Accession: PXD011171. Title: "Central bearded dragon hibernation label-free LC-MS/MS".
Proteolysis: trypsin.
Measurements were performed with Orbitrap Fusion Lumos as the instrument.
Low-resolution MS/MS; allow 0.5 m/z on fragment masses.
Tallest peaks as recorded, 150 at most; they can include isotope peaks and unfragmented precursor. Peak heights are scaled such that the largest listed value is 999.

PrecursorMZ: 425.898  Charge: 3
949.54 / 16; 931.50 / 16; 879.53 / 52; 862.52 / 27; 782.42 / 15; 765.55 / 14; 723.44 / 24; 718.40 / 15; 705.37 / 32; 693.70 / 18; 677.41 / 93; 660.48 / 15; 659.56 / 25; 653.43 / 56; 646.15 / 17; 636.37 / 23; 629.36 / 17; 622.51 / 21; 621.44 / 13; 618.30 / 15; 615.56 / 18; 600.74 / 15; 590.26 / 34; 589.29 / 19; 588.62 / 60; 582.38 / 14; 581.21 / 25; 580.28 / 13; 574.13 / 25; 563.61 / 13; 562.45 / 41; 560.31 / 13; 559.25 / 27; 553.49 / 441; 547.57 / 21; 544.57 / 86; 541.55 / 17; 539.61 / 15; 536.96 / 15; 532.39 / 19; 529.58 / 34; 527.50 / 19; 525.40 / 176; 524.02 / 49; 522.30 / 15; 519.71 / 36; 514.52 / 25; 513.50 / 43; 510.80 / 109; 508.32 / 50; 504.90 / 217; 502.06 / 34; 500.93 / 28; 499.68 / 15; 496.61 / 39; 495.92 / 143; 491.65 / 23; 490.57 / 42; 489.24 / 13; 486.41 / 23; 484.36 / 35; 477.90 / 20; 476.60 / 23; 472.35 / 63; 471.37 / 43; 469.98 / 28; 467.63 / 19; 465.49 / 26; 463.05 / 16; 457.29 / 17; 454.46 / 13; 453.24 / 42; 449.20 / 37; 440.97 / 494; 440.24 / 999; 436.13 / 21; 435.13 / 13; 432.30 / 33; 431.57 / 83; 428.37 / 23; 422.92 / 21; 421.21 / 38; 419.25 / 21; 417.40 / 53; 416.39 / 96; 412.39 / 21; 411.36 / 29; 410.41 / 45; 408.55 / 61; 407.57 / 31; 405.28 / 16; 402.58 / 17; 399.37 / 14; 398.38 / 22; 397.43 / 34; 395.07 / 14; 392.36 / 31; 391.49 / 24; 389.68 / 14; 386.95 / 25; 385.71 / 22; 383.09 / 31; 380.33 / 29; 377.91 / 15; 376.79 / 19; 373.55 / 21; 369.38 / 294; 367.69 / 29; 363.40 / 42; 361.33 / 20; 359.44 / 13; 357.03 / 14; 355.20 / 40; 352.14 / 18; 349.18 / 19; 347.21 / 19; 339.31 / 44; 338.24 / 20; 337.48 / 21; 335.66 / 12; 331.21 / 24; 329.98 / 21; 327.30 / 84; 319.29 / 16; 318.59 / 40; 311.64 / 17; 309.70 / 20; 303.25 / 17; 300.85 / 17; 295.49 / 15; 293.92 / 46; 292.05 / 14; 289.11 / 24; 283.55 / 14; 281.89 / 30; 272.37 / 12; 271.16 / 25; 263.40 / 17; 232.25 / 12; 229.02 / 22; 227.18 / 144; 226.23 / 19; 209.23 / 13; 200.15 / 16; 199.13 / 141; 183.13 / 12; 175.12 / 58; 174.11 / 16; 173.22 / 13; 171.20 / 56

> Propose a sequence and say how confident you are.
VAPEPEQPPRR
How sure: 0.99

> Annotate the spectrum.
171.20 [b(2)]; 175.12 [y(1)]; 199.13 [b(4) 2+]; 327.30 [y(5) 2+]; 428.37 [y(3)]; 431.57 [y(7)-H2O 2+]; 440.24 [y(7) 2+]; 495.92 [y(8)-H2O 2+]; 504.90 [y(8) 2+]; 525.40 [y(4)]; 544.57 [y(9)-H2O 2+]; 553.49 [y(9) 2+]; 653.43 [y(5)]; 879.53 [y(7)]